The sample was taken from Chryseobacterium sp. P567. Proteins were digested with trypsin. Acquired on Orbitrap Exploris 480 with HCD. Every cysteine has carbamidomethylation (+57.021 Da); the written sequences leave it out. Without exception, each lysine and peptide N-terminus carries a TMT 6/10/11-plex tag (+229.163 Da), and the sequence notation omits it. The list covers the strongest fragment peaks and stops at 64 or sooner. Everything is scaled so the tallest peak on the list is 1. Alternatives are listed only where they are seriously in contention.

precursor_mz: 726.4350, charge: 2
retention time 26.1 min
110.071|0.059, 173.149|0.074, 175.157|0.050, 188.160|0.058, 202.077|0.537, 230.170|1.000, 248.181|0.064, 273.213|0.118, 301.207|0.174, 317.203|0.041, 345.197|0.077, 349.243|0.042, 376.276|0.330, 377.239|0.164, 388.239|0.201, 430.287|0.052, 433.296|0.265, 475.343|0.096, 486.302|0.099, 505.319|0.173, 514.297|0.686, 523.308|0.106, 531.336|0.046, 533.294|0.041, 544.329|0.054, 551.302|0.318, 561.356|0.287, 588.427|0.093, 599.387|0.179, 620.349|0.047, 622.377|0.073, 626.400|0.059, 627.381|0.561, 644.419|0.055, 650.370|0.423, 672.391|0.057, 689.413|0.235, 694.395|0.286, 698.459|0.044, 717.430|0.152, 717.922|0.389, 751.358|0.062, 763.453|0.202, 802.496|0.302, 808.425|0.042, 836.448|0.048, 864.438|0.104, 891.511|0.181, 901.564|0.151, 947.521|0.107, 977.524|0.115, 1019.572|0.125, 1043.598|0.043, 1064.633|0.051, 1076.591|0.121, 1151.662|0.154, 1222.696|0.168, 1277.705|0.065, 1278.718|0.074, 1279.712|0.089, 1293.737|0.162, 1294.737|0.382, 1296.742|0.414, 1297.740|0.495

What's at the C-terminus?
It is lysine (K).

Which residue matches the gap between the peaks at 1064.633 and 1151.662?
The two peaks differ by 87.029; this matches serine (S), residue mass 87.032.

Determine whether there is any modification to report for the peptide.
The answer is no.

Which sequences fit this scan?
  ASYVLQQGK 0.99

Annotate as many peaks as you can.
- cleaved tag, 230.17
- a1, 273.21
- b1, 301.21
- y1, 376.28
- b2, 388.24
- y2, 433.30
- a3, 523.31
- b3-H2O, 533.29
- y3-NH3, 544.33
- b3, 551.30
- y3, 561.36
- a4, 622.38
- b4, 650.37
- y4-NH3, 672.39
- y4, 689.41
- precursor-H2O++, 717.43
- precursor-NH3++, 717.92
- b5, 763.45
- y5, 802.50
- b6, 891.51
- y6, 901.56
- b7, 1019.57
- y7, 1064.63
- b8, 1076.59
- y8, 1151.66

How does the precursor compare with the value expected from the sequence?
Calculated m/z: 726.4348; error: +0.3 ppm.